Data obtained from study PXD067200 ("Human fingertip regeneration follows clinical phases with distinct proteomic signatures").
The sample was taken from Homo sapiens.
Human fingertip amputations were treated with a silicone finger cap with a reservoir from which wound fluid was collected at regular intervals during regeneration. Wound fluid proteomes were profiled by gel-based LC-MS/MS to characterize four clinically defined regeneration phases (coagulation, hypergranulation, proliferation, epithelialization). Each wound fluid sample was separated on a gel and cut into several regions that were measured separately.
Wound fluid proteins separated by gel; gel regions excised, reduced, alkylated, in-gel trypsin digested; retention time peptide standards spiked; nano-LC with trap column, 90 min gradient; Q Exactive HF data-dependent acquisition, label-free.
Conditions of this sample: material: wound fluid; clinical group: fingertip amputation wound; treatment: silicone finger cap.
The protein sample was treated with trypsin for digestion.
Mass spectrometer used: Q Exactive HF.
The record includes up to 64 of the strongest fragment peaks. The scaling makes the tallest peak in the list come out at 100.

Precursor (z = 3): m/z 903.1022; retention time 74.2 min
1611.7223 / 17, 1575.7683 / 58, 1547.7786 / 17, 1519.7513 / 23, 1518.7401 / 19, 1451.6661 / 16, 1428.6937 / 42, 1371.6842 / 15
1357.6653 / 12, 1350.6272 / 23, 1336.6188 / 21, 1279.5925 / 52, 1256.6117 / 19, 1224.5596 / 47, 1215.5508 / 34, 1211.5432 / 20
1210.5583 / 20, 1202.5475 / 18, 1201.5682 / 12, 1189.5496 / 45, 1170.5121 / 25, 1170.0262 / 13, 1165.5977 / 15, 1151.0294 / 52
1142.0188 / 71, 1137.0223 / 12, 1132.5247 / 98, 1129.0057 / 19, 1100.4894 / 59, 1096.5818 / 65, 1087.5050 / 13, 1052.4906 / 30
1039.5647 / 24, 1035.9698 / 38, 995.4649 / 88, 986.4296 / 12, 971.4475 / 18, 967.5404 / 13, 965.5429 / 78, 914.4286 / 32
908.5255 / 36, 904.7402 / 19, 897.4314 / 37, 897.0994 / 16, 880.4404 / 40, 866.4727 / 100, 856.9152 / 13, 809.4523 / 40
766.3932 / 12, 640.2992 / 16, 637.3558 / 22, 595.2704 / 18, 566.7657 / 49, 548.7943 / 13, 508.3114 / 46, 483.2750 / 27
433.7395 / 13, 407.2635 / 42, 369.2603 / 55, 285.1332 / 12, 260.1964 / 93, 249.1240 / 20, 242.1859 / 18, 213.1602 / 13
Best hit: LVRPEVD[Carbamidomethyl]VMC[Carbamidomethyl]TAFHDNEETFLK, 0.40; alternatively LVRPE[Carbamidomethyl]VDVMC[Carbamidomethyl]TAFHDNEETFLK, 0.30
The fragments leave the site open.
Marked peaks for the first candidate: 260.20: y2 | 407.26: y3 | 508.31: y4 | 637.36: y5 | 766.39: y6 | 880.44: y7 | 995.46: y8 | 1132.52: y9 | 566.77: y9++ | 1279.59: y10 | 640.30: y10++ | 1350.63: y11 | 1451.67: y12 | 1611.72: y13 | 1170.03: y19++ | 213.16: b2 | 369.26: b3 | 866.47: b7 | 433.74: b7++ | 965.54: b8 | 483.28: b8++ | 1096.58: b9 | 548.79: b9++ | 1256.61: b10 | 1357.67: b11 | 1428.69: b12 | 1575.77: b13 | 856.92: b14++ | 914.43: b15++ | 971.45: b16++ | 1035.97: b17++ | 1100.49: b18++ | 1151.03: b19++ | 1224.56: b20++ | 242.19: y2-H2O | 1142.02: b19-H2O++ | 1215.55: b20-H2O++ | 1547.78: a13 | 897.10: precursor-H2O+++ | 897.43: precursor-NH3+++ | 249.12: int. TF | 285.13: int. FH